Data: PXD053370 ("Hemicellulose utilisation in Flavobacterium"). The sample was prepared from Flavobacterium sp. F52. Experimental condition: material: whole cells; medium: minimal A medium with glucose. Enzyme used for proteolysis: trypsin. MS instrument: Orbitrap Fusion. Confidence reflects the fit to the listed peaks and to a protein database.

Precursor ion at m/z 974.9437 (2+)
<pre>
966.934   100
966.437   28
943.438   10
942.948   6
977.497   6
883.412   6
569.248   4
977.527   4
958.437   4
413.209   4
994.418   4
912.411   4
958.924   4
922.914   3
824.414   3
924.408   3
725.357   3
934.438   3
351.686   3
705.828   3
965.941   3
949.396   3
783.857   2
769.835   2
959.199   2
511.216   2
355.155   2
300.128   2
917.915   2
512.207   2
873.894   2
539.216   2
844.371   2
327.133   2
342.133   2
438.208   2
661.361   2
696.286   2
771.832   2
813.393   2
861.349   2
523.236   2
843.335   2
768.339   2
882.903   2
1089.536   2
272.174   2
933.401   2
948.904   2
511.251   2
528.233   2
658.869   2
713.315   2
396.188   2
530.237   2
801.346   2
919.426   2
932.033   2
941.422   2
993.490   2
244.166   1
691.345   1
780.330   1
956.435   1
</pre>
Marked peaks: y5 (569.25), y8 +NHV (919.43), y10 +IG (1089.54), y17(2+) (917.92), b3 +NAN (300.13), b4 +L (413.21), b5 +D (528.23), b7 +NA (713.32), y9-18 (958.44), y16-17(2+) (873.89), b4-17 (396.19), b5-17 (511.22), b7-17 (696.29), b8-17 (843.34), p-18(2+) (965.94), p-17(2+) (966.44), NHVS internal (438.21)
Proposed peptide: NANLDNAM[Oxidation]IGNHVSYDGK - 90%
Mods: oxidation on M8
Theoretical neutral mass: 1947.8745 Da
Error: -0.8 ppm
Cleavages seen: 8 of 17
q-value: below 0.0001
Precursor neutral mass: 1947.873 Da
Order taken from the database: A2-N3, N6-A7, I9-G10, N11-V13, S14-K18